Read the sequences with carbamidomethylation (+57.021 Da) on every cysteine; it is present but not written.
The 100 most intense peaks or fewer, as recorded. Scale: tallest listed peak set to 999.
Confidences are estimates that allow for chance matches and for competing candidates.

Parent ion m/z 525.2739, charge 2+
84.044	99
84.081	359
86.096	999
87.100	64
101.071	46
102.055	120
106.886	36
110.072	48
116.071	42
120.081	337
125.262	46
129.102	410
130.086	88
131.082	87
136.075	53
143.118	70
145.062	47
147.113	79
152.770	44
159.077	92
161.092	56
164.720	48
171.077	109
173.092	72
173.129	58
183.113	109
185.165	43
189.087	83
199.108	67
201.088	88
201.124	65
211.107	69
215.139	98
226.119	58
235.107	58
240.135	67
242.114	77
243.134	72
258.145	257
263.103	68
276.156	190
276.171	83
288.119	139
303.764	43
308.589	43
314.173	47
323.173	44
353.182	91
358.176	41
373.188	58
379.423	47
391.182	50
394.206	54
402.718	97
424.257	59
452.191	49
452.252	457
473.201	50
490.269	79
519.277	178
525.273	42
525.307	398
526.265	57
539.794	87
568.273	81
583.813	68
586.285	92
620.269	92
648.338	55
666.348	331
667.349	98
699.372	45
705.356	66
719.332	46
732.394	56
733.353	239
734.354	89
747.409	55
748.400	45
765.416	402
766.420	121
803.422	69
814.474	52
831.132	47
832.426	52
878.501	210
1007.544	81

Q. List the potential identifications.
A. [+42.0106]-EIVFKDEK
Reliability: probable

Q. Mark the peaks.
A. 84.04 (imm. E-H2O), 84.08 (imm. K-NH3), 86.10 (imm. L/I), 87.10 (imm. L/I 13C), 102.06 (imm. E), 120.08 (imm. F), 129.10 (y1-H2O+), 130.09 (y1-NH3+), 147.11 (y1+), 258.15 (y2-H2O+), 276.16 (y2+), 391.18 (y3+), 490.27 (VFKD internal), 519.28 (y4+), 525.27 (p++), 648.34 (y5-H2O+), 666.35 (y5+), 667.35 (y5+ 13C), 747.41 (y6-H2O+), 748.40 (y6-H2O+ 13C), 765.42 (y6+), 766.42 (y6+ 13C), 878.50 (y7+)

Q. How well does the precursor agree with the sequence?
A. The calculated m/z is 525.2793, so the error is -10.3 ppm.

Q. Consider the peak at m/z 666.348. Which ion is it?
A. The identity of the m/z 666.348 peak is y5+: the last 5 residues (FKDEK), charge 1+.

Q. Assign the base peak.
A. The peak at m/z 86.096 comes from imm. L/I, that is, the immonium ion of leucine or isoleucine.